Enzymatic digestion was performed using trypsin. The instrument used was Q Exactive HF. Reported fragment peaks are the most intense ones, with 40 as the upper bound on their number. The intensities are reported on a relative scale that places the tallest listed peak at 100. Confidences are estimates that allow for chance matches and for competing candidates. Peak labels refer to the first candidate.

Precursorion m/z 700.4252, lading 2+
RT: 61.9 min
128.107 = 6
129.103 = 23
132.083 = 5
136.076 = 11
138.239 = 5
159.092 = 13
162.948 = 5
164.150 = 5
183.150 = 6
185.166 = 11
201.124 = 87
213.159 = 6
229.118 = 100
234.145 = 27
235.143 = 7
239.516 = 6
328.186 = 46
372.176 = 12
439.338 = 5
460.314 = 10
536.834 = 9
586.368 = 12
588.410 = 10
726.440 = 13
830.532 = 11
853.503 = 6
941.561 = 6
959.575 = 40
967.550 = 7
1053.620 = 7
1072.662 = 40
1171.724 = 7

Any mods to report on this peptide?
Negative.

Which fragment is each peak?
234.145 (y2) | 460.314 (y4) | 588.410 (y5) | 830.532 (y7) | 959.575 (y8) | 1072.662 (y9) | 536.834 (y9 2+) | 1171.724 (y10) | 586.368 (y10 2+) | 229.118 (b2) | 328.186 (b3) | 1053.620 (b9) | 129.103 (y1-H2O) | 941.561 (y8-H2O) | 201.124 (a2) | 185.166 (internal IV-CO) | 213.159 (internal IV) | 372.176 (internal LEE)

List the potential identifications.
DIVLEEIKLISK
Confidence: 99%

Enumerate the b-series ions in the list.
b2, b3 and b9.

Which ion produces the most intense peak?
m/z 229.118 is assigned as b2, that is, the first 2 residues (DI), charge 1+.

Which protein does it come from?
Molybdenum cofactor biosynthesis protein 1 (MOCS1, Q9NZB8), residues 614 to 625.